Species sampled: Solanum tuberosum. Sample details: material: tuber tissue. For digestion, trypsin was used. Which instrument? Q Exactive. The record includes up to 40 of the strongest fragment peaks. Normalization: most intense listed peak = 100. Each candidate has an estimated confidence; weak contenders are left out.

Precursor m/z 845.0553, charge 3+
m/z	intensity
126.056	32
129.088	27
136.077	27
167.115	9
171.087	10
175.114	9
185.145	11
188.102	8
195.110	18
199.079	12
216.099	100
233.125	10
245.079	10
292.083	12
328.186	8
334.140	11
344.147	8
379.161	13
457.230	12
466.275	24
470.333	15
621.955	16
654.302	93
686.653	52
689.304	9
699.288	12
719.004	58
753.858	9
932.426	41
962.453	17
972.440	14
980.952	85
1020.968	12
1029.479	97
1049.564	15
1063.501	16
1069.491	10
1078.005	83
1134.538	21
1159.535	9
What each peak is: 466.28 = y_4, 753.86 = y_13(2+), 932.43 = y_16(2+), 980.95 = y_17(2+), 1029.48 = y_18(2+), 1078.01 = y_19(2+), 719.00 = y_19(3+), 1159.54 = y_20(2+), 216.10 = b_2, 379.16 = b_3, 972.44 = y_17-NH3(2+), 1020.97 = y_18-NH3(2+), 1069.49 = y_19-NH3(2+), 188.10 = a_2, 136.08 = Y immonium
Sequence: TNYPPPPMEENYGGSYNRPPPR (high, 90%)
Modified residues: none | Calculated monoisotopic mass: 2532.1492 Da | Share of listed intensity explained: 56% | Measured neutral mass: 2532.144 Da